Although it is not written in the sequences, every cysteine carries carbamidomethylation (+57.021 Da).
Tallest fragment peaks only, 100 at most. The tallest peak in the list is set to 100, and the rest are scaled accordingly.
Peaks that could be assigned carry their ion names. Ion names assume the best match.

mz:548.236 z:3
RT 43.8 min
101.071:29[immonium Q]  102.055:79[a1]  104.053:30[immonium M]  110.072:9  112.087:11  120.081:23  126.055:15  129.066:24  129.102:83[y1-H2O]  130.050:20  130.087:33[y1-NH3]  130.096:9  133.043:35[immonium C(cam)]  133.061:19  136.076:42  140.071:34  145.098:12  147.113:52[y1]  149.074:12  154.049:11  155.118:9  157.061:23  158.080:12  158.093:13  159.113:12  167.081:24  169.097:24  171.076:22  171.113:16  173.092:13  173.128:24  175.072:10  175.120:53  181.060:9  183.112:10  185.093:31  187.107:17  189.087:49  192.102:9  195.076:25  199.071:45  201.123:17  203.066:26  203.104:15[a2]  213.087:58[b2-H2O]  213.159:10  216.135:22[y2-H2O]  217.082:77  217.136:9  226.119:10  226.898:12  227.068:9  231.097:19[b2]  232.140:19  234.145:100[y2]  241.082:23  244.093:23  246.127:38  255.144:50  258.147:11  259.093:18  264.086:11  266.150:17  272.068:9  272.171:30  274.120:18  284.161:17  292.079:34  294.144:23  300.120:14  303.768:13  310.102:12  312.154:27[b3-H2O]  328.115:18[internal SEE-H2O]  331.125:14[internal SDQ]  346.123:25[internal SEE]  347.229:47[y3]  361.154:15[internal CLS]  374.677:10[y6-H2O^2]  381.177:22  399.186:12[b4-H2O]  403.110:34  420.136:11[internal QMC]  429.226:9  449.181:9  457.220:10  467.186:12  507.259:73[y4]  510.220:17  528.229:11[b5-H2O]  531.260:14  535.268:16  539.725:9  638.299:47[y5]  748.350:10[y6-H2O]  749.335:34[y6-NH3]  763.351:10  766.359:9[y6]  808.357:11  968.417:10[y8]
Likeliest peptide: ETVSEESDQMCLSK
Posterior probability: 99%
Also possible: none
Modified residues: only the fixed ones
Molecular formula: C64H107N17O29S2
Intensity explained: 40%
Backbone bonds with an ion: 8 of 13
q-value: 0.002
Protein: Eukaryotic translation elongation factor 2 (eEF2, P13060)
Location: 567-580
Protein's organism: Drosophila melanogaster
Measured neutral mass: 1641.686 Da

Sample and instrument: Origin (species): Drosophila melanogaster. Sample details: extract: affinity pull-down. Enzyme: trypsin. The measurements used Q Exactive as the mass spectrometer and HCD for fragmentation.